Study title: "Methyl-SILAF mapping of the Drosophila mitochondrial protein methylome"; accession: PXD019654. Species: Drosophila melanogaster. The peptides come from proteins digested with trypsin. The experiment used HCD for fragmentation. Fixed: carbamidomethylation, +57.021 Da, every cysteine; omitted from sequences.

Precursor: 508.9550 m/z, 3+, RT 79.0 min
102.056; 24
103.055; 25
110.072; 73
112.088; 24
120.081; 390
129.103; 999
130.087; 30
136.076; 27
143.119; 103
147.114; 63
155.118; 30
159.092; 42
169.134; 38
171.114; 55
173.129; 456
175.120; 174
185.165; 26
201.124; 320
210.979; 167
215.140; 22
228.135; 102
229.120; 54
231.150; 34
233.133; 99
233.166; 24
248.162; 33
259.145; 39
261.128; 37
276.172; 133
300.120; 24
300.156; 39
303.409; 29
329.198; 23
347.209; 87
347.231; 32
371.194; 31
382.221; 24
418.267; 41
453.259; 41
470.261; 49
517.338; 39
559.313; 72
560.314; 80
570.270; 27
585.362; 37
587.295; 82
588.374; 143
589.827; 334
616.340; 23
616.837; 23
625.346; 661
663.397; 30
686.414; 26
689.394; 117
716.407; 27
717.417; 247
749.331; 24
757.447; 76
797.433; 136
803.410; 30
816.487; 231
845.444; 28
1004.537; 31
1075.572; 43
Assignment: FKAPQRPIPWER
Assignment confidence: confident, 99%
Theoretical neutral mass: 1523.8361 Da
Error: +4.6 ppm
Bonds covered: 6 of 11
Species: Drosophila melanogaster
Measured neutral mass: 1523.843 Da
Order not fixed by the main ion series: P4-R6, P7-I8, P9-E11
Marked peaks:
- 175.120: y1
- 587.295: y4
- 797.433: y6
- 589.827: y9^2
- 625.346: y10^2
- 689.394: y11^2
- 276.172: b2
- 347.209: b3
- 570.270: y4-NH3
- 616.340: y10-H2O^2
- 616.837: y10-NH3^2
- 259.145: b2-NH3
- 329.198: b3-H2O
- 382.221: internal PQR
- 453.259: internal APQR
- 102.056: imm. E
- 112.088: imm. R-NH3
- 120.081: imm. F
- 159.092: imm. W